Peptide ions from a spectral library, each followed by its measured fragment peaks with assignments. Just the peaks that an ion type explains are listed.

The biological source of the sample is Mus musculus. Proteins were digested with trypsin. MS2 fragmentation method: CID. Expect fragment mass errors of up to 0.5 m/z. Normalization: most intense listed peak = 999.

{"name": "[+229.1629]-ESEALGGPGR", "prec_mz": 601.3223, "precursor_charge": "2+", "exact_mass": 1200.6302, "peaks": [[331.2,139,"a(1)"],[359.2,325,"b(1)"],[386.2,121,"y(4)"],[426.2,147,"y(5)-17"],[443.3,252,"y(5)"],[446.2,172,"b(2)"],[547.1,107,"a(3)"],[556.3,181,"y(6)"],[575.1,891,"b(3)"],[576.1,72,"b(3)+i"],[592.2,999,"prec-18^2"],[618.3,61,"a(4)"],[627.3,762,"y(7)"],[646.3,390,"b(4)"],[731.3,58,"a(5)"],[756.2,164,"y(8)"],[759.2,531,"b(5)"],[760.3,80,"b(5)+i"],[816.3,467,"b(6)"],[817.4,103,"b(6)+i"],[843.4,462,"y(9)"],[844.4,81,"y(9)+i"],[873.3,678,"b(7)"],[874.5,74,"b(7)+i"],[1027.4,210,"b(9)"],[1028.5,75,"b(9)+i"]]}
Est. probability: 99%

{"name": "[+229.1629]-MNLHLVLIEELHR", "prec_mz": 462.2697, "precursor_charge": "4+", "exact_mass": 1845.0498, "peaks": [[175.1,51,"y(1)"],[213.2,112,"y(3)^2"],[277.6,27,"y(4)^2"],[312.2,203,"y(2)"],[342.2,36,"y(5)^2"],[363.2,275,"b(4)^2"],[398.7,38,"y(6)^2"],[419.9,303,"b(5)^2"],[425.2,184,"y(3)"],[426.2,25,"y(3)+i"],[455.3,95,"y(7)^2"],[469.4,365,"b(6)^2"],[475.1,27,"b(2)"],[504.8,149,"y(8)^2"],[525.9,999,"b(7)^2"],[554.1,212,"y(4)"],[555.2,52,"y(4)+i"],[561.4,220,"y(9)^2"],[582.4,315,"b(8)^2"],[588.3,160,"b(3)"],[630.0,32,"y(10)^2"],[646.9,386,"b(9)^2"],[711.8,160,"b(10)^2"],[767.9,21,"b(11)^2"]]}
Est. probability: 99%

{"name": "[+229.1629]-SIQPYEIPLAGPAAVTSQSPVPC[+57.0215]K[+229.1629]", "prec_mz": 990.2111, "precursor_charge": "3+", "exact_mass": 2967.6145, "peaks": [[376.2,81,"y(1)"],[430.1,59,"b(2)"],[558.2,73,"b(3)"],[633.1,999,"y(3)"],[634.1,361,"y(3)+i"],[819.5,231,"b(14)^2"],[829.2,637,"y(5)"],[830.2,375,"y(5)+i"],[868.8,267,"b(15)^2"],[916.1,339,"y(6)"],[947.1,135,"b(6)"],[954.0,117,"b(17)-18^2"],[955.1,776,"y(17)^2"],[1026.9,47,"b(18)^2"],[1044.4,90,"y(7)"],[1060.3,450,"b(7)"],[1061.5,534,"b(19)-18^2"],[1070.5,899,"b(19)^2"],[1131.3,47,"y(8)"],[1169.1,597,"b(21)^2"],[1270.5,59,"b(9)"],[1297.4,101,"b(23)^2"],[1341.4,178,"b(10)"],[1342.4,142,"b(10)+i"]]}
Est. probability: 99%

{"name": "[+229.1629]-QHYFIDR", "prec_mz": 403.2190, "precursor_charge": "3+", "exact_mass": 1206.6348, "peaks": [[136.1,269,"imm. Y"],[175.1,279,"y(1)"],[248.2,365,"b(2)^2"],[290.1,70,"y(2)"],[329.7,738,"b(3)^2"],[357.2,365,"y(5)^2"],[394.1,121,"b(4)-18^2"],[397.2,215,"prec-18^3"],[495.1,999,"b(2)"],[496.1,139,"b(2)+i"],[517.3,332,"b(6)^2"],[550.1,865,"y(4)"],[551.2,105,"y(4)+i"],[713.1,214,"y(5)"],[714.1,44,"y(5)+i"]]}
Est. probability: 90%